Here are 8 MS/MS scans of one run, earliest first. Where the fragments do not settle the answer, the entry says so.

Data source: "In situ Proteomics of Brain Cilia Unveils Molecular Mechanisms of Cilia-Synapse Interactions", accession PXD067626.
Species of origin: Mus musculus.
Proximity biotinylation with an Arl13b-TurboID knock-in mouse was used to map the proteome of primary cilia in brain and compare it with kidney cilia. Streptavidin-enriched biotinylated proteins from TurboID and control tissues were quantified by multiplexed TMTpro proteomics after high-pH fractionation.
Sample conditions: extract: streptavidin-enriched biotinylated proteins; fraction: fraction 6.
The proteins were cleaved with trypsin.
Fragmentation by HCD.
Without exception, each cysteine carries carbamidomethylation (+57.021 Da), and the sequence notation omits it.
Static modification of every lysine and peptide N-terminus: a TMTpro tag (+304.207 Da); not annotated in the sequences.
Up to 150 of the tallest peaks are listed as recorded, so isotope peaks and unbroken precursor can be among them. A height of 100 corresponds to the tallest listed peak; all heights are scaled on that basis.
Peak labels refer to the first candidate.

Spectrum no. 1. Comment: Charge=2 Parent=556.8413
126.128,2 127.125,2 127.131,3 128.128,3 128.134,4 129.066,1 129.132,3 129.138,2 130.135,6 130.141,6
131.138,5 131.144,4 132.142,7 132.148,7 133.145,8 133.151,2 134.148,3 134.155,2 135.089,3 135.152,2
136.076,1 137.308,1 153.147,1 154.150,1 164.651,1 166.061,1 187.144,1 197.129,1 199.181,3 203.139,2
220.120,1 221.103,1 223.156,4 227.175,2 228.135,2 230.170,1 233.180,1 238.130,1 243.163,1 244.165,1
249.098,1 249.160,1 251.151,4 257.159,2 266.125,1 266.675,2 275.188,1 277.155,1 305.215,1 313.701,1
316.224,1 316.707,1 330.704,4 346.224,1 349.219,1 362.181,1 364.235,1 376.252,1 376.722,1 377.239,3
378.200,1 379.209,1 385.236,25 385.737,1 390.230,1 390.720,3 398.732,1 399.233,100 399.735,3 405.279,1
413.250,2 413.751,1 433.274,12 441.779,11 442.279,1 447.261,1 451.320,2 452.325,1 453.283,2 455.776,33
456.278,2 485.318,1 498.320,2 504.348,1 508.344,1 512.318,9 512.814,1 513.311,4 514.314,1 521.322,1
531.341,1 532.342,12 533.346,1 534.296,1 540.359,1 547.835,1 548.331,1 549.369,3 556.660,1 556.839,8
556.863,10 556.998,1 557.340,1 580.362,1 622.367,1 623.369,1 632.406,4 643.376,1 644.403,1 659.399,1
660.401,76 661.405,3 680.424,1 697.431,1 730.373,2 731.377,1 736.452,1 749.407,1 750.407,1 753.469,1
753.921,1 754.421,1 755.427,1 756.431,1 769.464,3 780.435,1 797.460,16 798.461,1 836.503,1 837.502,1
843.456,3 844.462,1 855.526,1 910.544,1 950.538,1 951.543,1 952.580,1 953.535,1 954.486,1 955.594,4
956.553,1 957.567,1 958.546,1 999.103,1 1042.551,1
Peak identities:
mz,ion
203.14,y2
316.22,y3
453.28,y4
433.27,b1
532.34,b2
660.40,b3
797.46,b4
399.23,b4^2
910.54,b5
455.78,b5^2
512.32,b6^2
643.38,b3-17
780.44,b4-17
390.23,b4-18^2
390.72,b4-17^2
447.26,b5-17^2
405.28,a1
504.35,a2
632.41,a3
769.46,a4
547.84,precursor-18^2
556.84,precursor^2
199.18,int. IL-28
223.16,int. HI-28
227.18,int. IL
228.14,int. VQ
238.13,int. QH-28
251.15,int. HI
266.13,int. QH
364.24,int. HIL
379.21,int. QHI
305.22,intact tag
126.13,reporter ion
127.13,reporter ion
127.13,reporter ion
128.13,reporter ion
128.13,reporter ion
129.13,reporter ion
129.14,reporter ion
130.14,reporter ion
130.14,reporter ion
131.14,reporter ion
131.14,reporter ion
132.14,reporter ion
132.15,reporter ion
133.15,reporter ion
133.15,reporter ion
134.15,reporter ion
134.16,reporter ion
135.15,reporter ion
399.74,b4^2 iso1
456.28,b5^2 iso1
533.35,b2 iso1
557.34,precursor^2 iso1
661.41,b3 iso1
798.46,b4 iso1
Interpretation: QVQHILA, 0.98
Formula: C44[13C]7H86N12[15N]2O13 | Calculated monoisotopic mass: 1111.6674 Da | Share of listed intensity explained: 75%

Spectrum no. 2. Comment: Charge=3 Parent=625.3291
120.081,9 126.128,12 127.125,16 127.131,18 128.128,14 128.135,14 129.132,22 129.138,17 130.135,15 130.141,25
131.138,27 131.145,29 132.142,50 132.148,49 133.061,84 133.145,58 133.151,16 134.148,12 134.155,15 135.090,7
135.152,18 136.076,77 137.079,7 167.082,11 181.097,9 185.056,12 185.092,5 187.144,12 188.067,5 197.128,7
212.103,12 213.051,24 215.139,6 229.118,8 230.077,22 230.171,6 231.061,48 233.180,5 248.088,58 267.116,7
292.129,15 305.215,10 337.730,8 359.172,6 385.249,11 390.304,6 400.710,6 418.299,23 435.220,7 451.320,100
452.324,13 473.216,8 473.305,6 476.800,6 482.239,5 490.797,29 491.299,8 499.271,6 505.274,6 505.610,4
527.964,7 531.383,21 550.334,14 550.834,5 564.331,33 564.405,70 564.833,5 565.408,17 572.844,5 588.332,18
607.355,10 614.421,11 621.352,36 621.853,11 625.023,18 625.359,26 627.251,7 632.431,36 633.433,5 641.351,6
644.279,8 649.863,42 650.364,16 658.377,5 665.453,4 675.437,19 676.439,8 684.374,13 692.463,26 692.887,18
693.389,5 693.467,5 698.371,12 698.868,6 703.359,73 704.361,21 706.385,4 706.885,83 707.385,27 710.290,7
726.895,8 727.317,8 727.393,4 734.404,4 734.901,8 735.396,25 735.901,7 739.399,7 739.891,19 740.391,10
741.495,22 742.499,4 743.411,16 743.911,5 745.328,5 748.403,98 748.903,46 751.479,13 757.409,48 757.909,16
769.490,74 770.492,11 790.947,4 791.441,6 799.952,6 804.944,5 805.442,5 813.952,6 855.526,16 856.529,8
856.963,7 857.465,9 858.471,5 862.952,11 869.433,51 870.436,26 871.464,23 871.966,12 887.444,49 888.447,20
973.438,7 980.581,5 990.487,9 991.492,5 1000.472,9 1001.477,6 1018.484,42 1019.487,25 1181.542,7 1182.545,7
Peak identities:
mz,ion
248.09,y2
418.30,b1
531.38,b2
632.43,b3
769.49,b4
385.25,b4^2
980.58,b6
490.80,b6^2
564.33,b7^2
621.35,b8^2
649.86,b9^2
706.89,b10^2
757.41,b11^2
813.95,b12^2
871.46,b13^2
230.08,y2-18
231.06,y2-17
614.42,b3-18
751.48,b4-18
641.35,b9-17^2
698.37,b10-17^2
748.40,b11-18^2
804.94,b12-18^2
862.95,b13-17^2
390.30,a1
741.50,a4
187.14,int. IT-28
197.13,int. IT-18
212.10,int. PN
215.14,int. IT
229.12,int. LD
359.17,int. PNF
473.22,int. PNFN
644.28,int. PNFNGN
120.08,Imm-F
305.22,intact tag
126.13,reporter ion
127.13,reporter ion
127.13,reporter ion
128.13,reporter ion
128.14,reporter ion
129.13,reporter ion
129.14,reporter ion
130.14,reporter ion
130.14,reporter ion
131.14,reporter ion
131.15,reporter ion
132.14,reporter ion
132.15,reporter ion
133.15,reporter ion
133.15,reporter ion
134.15,reporter ion
134.16,reporter ion
135.15,reporter ion
491.30,b6^2 iso1
564.83,b7^2 iso1
621.85,b8^2 iso1
633.43,b3 iso1
650.36,b9^2 iso1
698.87,b10-17^2 iso1
707.39,b10^2 iso1
742.50,a4 iso1
748.90,b11-18^2 iso1
757.91,b11^2 iso1
770.49,b4 iso1
805.44,b12-18^2 iso1
871.97,b13^2 iso1
Interpretation: IITHPNFNGNTLDN, 0.99
Formula: C76[13C]7H129N21[15N]2O26 | Calculated monoisotopic mass: 1872.9655 Da | Share of listed intensity explained: 53%

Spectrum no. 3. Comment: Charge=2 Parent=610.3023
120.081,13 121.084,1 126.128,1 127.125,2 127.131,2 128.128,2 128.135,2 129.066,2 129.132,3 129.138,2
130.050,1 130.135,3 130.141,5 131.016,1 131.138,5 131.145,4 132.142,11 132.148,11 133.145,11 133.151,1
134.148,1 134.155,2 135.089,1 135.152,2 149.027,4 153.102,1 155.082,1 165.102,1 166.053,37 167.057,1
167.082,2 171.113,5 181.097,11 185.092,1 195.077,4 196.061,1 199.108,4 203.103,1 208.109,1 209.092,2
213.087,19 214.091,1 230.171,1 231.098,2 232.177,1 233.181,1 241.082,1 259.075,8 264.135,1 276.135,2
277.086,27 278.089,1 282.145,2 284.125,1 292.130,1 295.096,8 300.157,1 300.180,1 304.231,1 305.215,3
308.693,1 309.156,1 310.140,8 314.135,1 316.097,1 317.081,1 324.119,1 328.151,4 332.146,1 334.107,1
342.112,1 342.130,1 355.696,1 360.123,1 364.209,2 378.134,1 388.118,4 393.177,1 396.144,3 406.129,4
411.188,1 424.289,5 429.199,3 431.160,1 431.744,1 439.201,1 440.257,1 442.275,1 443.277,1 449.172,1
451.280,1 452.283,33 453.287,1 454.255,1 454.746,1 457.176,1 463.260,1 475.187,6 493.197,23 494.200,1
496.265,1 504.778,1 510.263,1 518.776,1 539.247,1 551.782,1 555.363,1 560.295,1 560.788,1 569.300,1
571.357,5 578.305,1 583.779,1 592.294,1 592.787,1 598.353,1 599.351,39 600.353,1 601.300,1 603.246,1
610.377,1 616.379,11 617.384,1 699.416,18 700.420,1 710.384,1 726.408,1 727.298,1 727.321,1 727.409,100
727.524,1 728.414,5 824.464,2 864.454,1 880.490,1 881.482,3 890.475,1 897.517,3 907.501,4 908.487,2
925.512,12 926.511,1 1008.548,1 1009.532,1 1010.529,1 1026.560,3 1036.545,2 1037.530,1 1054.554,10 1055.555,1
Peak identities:
mz,ion
166.05,y1
295.10,y2
396.14,y3
493.20,y4
452.28,b1
599.35,b2
727.41,b3
824.46,b4
925.51,b5
1054.55,b6
231.10,y2-64
277.09,y2-18
332.15,y3-64
378.13,y3-18
429.20,y4-64
475.19,y4-18
603.25,y5-18
710.38,b3-17
907.50,b5-18
908.49,b5-17
1036.55,b6-18
1037.53,b6-17
424.29,a1
571.36,a2
699.42,a3
897.52,a5
1026.56,a6
578.31,precursor-64^2
601.30,precursor-18^2
171.11,int. PT-28
181.10,int. PT-18
199.11,int. PT
276.14,int. FQ
310.14,int. PTE-18
328.15,int. PTE
120.08,Imm-F
305.22,intact tag
126.13,reporter ion
127.13,reporter ion
127.13,reporter ion
128.13,reporter ion
128.14,reporter ion
129.13,reporter ion
129.14,reporter ion
130.14,reporter ion
130.14,reporter ion
131.14,reporter ion
131.15,reporter ion
132.14,reporter ion
132.15,reporter ion
133.15,reporter ion
133.15,reporter ion
134.15,reporter ion
134.16,reporter ion
135.15,reporter ion
121.08,Imm-F iso1
167.06,y1 iso1
278.09,y2-18 iso1
453.29,b1 iso1
494.20,y4 iso1
600.35,b2 iso1
700.42,a3 iso1
728.41,b3 iso1
926.51,b5 iso1
1055.56,b6 iso1
Interpretation: FFQPTEM[Oxidation], 0.99
Formula: C50[13C]7H83N9[15N]2O16S | Calculated monoisotopic mass: 1218.5916 Da | Share of listed intensity explained: 81%

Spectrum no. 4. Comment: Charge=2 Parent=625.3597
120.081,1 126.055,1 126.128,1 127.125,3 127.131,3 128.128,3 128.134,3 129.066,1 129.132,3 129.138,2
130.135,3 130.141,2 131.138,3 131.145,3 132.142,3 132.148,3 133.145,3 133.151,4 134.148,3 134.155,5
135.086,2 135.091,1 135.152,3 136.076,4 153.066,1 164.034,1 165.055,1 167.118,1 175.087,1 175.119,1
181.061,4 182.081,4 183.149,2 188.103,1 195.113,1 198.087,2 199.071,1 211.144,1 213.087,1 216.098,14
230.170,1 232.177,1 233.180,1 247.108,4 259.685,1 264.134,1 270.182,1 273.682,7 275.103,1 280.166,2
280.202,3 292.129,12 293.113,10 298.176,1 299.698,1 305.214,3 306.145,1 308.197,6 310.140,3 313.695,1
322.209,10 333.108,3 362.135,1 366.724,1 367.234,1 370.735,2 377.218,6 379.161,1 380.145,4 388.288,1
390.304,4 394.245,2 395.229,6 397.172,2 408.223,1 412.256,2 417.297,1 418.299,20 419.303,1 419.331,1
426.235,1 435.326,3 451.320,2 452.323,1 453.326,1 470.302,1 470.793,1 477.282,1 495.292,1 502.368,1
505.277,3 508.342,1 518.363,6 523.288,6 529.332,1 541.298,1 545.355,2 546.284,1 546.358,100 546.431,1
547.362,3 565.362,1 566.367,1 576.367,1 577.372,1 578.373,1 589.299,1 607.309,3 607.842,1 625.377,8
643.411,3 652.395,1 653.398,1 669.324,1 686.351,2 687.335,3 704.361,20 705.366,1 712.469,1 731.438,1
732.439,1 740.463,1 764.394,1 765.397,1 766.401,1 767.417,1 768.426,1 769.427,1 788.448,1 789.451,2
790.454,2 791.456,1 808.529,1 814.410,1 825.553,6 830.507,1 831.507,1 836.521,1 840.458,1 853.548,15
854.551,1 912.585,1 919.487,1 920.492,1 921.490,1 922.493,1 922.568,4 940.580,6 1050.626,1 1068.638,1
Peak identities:
mz,ion
182.08,y1
310.14,y2
397.17,y3
607.31,y5
704.36,y6
418.30,b1
546.36,b2
643.41,b3
740.46,b4
853.55,b5
940.58,b6
1068.64,b7
292.13,y2-18
293.11,y2-17
379.16,y3-18
380.15,y3-17
589.30,y5-18
686.35,y6-18
687.34,y6-17
814.41,y7-18
529.33,b2-17
836.52,b5-17
922.57,b6-18
1050.63,b7-18
390.30,a1
518.36,a2
712.47,a4
825.55,a5
912.59,a6
167.12,int. PP-28
183.15,int. PL-28
188.10,int. SQ-28
195.11,int. PP
198.09,int. SQ-18
211.14,int. PL
216.10,int. SQ
280.17,int. PLS-18
298.18,int. PLS
308.20,int. PPL
395.23,int. PPLS
426.24,int. PLSQ
523.29,int. PPLSQ
136.08,Imm-Y
305.21,intact tag
126.13,reporter ion
127.13,reporter ion
127.13,reporter ion
128.13,reporter ion
128.13,reporter ion
129.13,reporter ion
129.14,reporter ion
130.14,reporter ion
130.14,reporter ion
131.14,reporter ion
131.15,reporter ion
132.14,reporter ion
132.15,reporter ion
133.15,reporter ion
133.15,reporter ion
134.15,reporter ion
134.16,reporter ion
135.15,reporter ion
419.30,b1 iso1
547.36,b2 iso1
705.37,y6 iso1
854.55,b5 iso1
Interpretation: LQPPLSQY, 0.99
Formula: C52[13C]7H93N11[15N]2O16 | Calculated monoisotopic mass: 1248.7039 Da | Share of listed intensity explained: 76%

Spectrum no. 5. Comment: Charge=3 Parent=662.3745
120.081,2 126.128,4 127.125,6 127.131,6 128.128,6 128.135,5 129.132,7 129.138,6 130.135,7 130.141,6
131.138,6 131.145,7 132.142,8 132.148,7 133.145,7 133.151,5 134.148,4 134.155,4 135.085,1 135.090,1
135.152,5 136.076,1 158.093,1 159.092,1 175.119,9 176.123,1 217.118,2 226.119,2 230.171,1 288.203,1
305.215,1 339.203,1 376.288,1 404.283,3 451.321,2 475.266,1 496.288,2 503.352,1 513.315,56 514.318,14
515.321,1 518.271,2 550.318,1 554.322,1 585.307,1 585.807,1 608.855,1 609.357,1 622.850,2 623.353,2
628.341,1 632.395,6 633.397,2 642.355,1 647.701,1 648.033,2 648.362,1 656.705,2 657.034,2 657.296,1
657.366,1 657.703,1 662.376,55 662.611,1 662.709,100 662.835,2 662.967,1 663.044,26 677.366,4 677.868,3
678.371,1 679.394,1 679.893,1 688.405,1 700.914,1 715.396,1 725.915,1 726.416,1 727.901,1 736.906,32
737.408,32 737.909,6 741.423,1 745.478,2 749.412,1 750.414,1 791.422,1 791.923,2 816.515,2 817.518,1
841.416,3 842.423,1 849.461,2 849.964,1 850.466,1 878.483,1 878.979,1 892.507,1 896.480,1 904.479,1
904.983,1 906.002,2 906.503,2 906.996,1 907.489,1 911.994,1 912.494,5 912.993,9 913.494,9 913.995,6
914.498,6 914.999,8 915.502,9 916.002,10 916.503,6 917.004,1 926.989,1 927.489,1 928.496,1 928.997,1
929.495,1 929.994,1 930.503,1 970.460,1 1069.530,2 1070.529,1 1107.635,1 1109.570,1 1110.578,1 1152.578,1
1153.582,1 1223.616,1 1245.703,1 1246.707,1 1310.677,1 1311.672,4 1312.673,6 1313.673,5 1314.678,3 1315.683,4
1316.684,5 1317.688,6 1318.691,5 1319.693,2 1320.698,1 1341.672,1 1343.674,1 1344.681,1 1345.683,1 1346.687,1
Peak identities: no assignments
Interpretation: no confident match

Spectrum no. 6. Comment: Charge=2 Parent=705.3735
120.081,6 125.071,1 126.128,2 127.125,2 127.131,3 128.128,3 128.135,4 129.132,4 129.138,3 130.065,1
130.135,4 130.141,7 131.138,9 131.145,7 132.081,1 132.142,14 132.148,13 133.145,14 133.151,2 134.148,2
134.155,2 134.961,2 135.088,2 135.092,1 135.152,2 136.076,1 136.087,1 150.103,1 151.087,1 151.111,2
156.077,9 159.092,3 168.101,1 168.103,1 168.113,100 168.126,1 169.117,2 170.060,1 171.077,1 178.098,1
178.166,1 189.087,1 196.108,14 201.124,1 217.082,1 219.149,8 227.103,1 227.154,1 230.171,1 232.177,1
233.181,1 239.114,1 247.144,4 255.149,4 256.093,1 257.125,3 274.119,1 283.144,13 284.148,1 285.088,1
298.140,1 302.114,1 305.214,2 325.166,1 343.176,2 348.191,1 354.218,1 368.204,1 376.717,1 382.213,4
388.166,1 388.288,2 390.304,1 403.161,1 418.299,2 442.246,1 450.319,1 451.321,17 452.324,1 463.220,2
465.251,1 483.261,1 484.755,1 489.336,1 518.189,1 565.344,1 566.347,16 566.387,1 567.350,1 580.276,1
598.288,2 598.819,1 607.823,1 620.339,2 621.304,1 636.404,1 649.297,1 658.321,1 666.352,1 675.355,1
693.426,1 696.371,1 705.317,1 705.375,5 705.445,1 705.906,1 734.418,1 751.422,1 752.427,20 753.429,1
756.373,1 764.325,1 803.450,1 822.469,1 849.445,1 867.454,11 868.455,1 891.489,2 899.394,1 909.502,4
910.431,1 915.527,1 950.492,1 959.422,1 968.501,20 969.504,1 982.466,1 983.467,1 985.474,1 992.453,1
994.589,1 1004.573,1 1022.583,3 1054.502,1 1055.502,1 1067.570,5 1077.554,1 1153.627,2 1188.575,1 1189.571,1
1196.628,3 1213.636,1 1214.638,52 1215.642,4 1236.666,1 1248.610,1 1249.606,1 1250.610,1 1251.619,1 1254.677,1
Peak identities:
mz,ion
156.08,y1
257.13,y2
388.17,y3
992.45,y9
418.30,b1
489.34,b2
636.40,b3
693.43,b4
822.47,b5
909.50,b6
1022.58,b7
1153.63,b8
1254.68,b9
239.11,y2-18
891.49,b6-18
1004.57,b7-18
1236.67,b9-18
390.30,a1
994.59,a7
696.37,precursor-18^2
705.38,precursor^2
120.08,Imm-F
305.21,intact tag
126.13,reporter ion
127.13,reporter ion
127.13,reporter ion
128.13,reporter ion
128.14,reporter ion
129.13,reporter ion
129.14,reporter ion
130.14,reporter ion
130.14,reporter ion
131.14,reporter ion
131.15,reporter ion
132.14,reporter ion
132.15,reporter ion
133.15,reporter ion
133.15,reporter ion
134.15,reporter ion
134.16,reporter ion
135.15,reporter ion
Interpretation: LAFGESLMTH, 0.90
Formula: C57[13C]7H101N13[15N]2O18S | Calculated monoisotopic mass: 1408.7345 Da | Share of listed intensity explained: 28%

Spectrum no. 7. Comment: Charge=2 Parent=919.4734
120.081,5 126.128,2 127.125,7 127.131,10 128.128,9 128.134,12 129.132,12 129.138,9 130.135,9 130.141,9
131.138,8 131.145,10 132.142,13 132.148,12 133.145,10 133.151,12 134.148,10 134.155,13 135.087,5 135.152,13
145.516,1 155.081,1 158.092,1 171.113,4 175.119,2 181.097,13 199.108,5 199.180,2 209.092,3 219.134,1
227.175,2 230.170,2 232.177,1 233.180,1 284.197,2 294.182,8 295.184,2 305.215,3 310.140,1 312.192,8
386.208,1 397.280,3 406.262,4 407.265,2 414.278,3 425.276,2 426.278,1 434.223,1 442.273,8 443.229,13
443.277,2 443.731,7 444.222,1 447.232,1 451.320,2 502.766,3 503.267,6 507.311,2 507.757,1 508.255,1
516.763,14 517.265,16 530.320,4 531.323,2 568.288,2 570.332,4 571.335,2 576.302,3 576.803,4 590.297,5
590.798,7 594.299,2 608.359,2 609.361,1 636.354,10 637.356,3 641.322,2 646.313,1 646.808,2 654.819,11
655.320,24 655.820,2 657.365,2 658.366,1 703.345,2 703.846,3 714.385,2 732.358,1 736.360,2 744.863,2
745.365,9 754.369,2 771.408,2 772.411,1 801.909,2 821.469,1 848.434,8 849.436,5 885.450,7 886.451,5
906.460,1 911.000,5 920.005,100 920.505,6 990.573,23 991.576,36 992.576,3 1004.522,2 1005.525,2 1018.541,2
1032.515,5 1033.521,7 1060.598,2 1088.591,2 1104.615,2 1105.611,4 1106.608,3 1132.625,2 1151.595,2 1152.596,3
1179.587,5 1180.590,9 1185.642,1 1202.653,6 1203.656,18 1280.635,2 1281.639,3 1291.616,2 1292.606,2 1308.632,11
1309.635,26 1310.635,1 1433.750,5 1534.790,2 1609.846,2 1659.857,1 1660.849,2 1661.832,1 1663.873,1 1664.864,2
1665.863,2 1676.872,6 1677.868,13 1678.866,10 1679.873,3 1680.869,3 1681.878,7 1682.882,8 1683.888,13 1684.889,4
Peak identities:
mz,ion
219.13,y2
530.32,y5
442.27,b1
570.33,b2
657.37,b3
714.39,b4
771.41,b5
885.45,b6
1032.52,b7
516.76,b7^2
1179.59,b8
590.30,b8^2
1308.63,b9
654.82,b9^2
703.35,b10^2
507.76,b7-18^2
744.86,b11-18^2
414.28,a1
1004.52,a7
1151.60,a8
1280.64,a9
294.18,int. PTL-18
312.19,int. PTL
425.28,int. PTLL
120.08,Imm-F
305.22,intact tag
126.13,reporter ion
127.13,reporter ion
127.13,reporter ion
128.13,reporter ion
128.13,reporter ion
129.13,reporter ion
129.14,reporter ion
130.14,reporter ion
130.14,reporter ion
131.14,reporter ion
131.15,reporter ion
132.14,reporter ion
132.15,reporter ion
133.15,reporter ion
133.15,reporter ion
134.15,reporter ion
134.16,reporter ion
135.15,reporter ion
295.18,int. PTL-18 iso1
426.28,int. PTLL iso1
443.28,b1 iso1
508.26,b7-18^2 iso1
517.27,b7^2 iso1
531.32,y5 iso1
571.34,b2 iso1
658.37,b3 iso1
772.41,b5 iso1
886.45,b6 iso1
1005.53,a7 iso1
1152.60,a8 iso1
Interpretation: HQSGGNFFEPTLLS, 0.99
Formula: C77[13C]7H125N19[15N]2O25 | Calculated monoisotopic mass: 1836.9331 Da | Share of listed intensity explained: 39%

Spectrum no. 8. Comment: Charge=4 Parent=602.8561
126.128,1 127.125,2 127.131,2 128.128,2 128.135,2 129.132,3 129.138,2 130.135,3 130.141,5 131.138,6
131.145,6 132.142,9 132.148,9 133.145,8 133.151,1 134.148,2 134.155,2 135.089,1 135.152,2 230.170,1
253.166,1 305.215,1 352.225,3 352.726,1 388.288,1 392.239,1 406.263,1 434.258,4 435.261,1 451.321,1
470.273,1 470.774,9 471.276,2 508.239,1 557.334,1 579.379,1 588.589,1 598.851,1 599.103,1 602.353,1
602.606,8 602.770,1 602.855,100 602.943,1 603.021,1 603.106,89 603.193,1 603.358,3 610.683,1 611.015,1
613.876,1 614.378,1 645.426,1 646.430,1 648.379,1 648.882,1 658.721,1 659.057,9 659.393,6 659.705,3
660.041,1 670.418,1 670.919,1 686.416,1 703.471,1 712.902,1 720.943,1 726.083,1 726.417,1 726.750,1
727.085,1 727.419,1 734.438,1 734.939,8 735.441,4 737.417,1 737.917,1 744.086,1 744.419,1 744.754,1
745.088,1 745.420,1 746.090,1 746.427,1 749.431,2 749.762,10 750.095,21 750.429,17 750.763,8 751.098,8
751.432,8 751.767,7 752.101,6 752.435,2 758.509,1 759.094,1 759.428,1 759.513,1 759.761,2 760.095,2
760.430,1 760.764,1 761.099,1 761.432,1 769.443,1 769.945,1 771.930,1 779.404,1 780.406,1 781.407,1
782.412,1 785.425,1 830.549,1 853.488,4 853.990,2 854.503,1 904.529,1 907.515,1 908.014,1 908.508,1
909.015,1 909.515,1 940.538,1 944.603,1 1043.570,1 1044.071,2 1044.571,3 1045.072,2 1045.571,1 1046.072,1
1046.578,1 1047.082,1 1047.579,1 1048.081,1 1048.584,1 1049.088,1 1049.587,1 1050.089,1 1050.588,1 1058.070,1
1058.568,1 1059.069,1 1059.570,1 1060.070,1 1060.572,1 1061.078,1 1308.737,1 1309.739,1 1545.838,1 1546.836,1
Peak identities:
mz,ion
451.32,y1
579.38,y2
940.54,y5
470.77,y5^2
648.38,y8^2
712.90,y9^2
769.44,y10^2
853.49,y12^2
659.06,y14^3
434.26,b1
352.23,b3^2
557.33,b7^2
613.88,b8^2
670.42,b9^2
734.94,b10^2
686.42,b3-17
392.24,b4-17^2
854.50,b5-17
406.26,a1
602.86,precursor^4
305.22,intact tag
126.13,reporter ion
127.13,reporter ion
127.13,reporter ion
128.13,reporter ion
128.14,reporter ion
129.13,reporter ion
129.14,reporter ion
130.14,reporter ion
130.14,reporter ion
131.14,reporter ion
131.15,reporter ion
132.14,reporter ion
132.15,reporter ion
133.15,reporter ion
133.15,reporter ion
134.15,reporter ion
134.16,reporter ion
135.15,reporter ion
352.73,b3^2 iso1
435.26,b1 iso1
471.28,y5^2 iso1
603.11,precursor^4 iso1
603.36,precursor^4 iso2
614.38,b8^2 iso1
648.88,y8^2 iso1
659.39,y14^3 iso1
670.92,b9^2 iso1
735.44,b10^2 iso1
769.95,y10^2 iso1
853.99,y12^2 iso1
Interpretation: EIRPALELLEPIEQK + a sodium ion in place of a proton (+21.982 Da) (site open), 0.90